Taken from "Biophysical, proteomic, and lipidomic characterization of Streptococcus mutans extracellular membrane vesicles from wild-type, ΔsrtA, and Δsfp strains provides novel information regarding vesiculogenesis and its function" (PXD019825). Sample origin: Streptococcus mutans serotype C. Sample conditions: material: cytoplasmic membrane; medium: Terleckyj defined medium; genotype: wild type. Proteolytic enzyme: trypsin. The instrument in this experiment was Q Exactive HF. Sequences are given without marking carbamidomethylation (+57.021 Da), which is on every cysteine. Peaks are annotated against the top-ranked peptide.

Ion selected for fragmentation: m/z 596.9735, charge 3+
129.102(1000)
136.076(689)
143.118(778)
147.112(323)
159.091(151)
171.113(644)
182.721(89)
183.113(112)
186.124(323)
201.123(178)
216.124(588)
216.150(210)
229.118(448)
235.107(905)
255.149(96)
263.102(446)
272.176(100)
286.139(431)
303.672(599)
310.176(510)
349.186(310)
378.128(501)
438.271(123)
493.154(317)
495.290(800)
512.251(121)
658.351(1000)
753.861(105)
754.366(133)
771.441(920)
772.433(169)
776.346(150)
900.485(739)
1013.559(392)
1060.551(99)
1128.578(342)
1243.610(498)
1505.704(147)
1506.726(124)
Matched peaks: y1 +K at 147.112 | y2 +Y at 310.176 | y3 +K at 438.271 | y4 +G at 495.290 | y5 +Y at 658.351 | y6 +L at 771.441 | y7 +E at 900.485 | y8 +L at 1013.559 | y9 +D at 1128.578 | y10 +D at 1243.610 | y12 +DF at 1505.704 | b2 +LG at 171.113 | b7 at 776.346 | y1-H2O at 129.102 | a2 at 143.118 | int GK at 186.124 | int ID-CO at 201.123 | int ID at 229.118 | int DF-CO at 235.107 | int DF at 263.102 | int GID at 286.139 | int YGK at 349.186 | int DFD at 378.128 | int DFDD at 493.154 | int YGKY at 512.251 | Imm-Y at 136.076
Proposed peptide: LGIDFDDLELYGKYK (almost certain)
Mods: none
Calculated monoisotopic mass: 1787.8982 Da
Share of listed intensity explained: 84%
Bonds covered: 12 of 14
Protein's organism: Streptococcus mutans
Precursor neutral mass: 1787.899 Da
Residues the ladder does not order: L1-G2, D4-F5